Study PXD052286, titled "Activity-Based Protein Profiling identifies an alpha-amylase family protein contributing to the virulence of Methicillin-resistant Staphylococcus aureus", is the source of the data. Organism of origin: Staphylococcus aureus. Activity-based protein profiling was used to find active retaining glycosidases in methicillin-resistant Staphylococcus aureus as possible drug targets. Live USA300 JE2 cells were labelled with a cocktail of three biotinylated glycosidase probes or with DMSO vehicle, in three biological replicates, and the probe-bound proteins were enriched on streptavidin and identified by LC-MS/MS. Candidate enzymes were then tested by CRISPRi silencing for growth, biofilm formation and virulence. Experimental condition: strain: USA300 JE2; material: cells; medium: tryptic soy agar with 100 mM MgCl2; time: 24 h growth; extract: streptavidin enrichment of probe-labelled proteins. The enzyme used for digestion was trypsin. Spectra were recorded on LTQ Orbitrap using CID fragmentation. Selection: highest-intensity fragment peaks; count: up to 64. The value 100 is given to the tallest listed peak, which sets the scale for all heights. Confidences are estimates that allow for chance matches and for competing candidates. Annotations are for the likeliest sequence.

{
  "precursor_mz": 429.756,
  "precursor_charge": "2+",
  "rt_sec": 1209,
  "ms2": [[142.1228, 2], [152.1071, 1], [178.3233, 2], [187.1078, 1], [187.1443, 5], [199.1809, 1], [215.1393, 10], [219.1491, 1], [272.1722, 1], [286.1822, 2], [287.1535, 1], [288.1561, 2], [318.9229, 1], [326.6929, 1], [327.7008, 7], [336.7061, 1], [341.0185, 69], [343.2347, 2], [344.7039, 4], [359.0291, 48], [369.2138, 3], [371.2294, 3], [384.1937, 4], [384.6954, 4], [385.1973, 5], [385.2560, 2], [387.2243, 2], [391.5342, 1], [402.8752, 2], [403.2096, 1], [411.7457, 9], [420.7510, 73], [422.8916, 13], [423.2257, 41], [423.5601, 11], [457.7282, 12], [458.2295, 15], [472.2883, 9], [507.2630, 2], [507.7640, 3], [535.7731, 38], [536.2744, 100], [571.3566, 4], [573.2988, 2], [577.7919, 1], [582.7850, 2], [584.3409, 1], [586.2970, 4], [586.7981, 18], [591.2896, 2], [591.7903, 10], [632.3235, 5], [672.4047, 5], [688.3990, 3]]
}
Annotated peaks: -
Putative IDs: no reliable match